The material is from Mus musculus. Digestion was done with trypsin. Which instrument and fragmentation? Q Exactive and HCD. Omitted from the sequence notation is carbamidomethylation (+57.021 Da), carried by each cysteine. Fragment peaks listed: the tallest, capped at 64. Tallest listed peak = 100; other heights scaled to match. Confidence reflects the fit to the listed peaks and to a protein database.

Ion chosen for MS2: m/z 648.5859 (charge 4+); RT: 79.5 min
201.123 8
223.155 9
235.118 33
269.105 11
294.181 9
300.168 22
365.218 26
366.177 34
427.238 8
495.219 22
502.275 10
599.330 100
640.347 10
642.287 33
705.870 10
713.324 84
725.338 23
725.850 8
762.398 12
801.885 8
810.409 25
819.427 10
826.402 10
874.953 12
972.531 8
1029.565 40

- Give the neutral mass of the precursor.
  That works out to 2590.314 Da: (m/z − 1.00728) × 4.

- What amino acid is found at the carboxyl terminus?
  Residue: lysine (K).

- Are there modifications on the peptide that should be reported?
  No, nothing to report.

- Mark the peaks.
  294.181 → y2
365.218 → y3
502.275 → y4
599.330 → y5
300.168 → y5(2+)
762.398 → y6
972.531 → y8
1029.565 → y9
640.347 → y11(2+)
427.238 → y11(3+)
705.870 → y12(2+)
819.427 → y14(2+)
366.177 → b3
495.219 → b4
642.287 → b5
713.324 → b6
826.402 → b7
725.338 → b12(2+)
810.409 → b14(2+)
874.953 → y15-17(2+)
801.885 → b14-17(2+)
201.123 → a2
235.118 → PH internal
269.105 → MH internal

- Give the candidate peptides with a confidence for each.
  1) DLHEFALQNLMHIGPLYPHAFK, 0.99